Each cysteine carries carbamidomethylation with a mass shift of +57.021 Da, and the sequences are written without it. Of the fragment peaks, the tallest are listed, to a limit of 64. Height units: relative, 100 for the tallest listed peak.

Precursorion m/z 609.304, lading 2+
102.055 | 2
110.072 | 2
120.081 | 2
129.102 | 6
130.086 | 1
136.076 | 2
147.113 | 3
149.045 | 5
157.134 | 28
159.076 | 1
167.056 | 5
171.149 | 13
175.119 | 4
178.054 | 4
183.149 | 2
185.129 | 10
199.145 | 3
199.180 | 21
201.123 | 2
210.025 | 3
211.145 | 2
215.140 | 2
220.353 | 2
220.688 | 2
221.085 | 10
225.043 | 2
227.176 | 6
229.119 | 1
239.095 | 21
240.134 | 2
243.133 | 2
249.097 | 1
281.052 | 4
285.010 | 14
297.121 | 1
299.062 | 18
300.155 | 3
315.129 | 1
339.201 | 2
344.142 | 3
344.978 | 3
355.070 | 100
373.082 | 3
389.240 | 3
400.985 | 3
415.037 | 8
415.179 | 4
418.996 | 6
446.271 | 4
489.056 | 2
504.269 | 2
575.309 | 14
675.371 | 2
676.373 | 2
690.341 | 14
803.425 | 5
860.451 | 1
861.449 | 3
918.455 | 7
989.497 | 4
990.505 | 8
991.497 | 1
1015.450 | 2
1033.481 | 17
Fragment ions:
175.119  y1 +R
446.271  y4 +SLA
575.309  y5 +E
690.341  y6 +D
803.425  y7 +L
918.455  y8 +D
1033.481  y9 +D
185.129  b2 +AL
300.155  b3 +D
415.179  b4 +D
157.134  a2
344.142  int(LDD)
102.055  E immonium
Peptide call: ALDDLDESLAR
Reliability: very strong
Molecular formula: C50H84N14O21; Bond coverage: 7 of 10; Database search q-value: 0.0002; Measured neutral mass: 1216.593 Da

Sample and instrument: Digestion: trypsin. Recorded on Orbitrap Fusion. Fragments with a clear isotope pattern were recalculated as singly charged ions.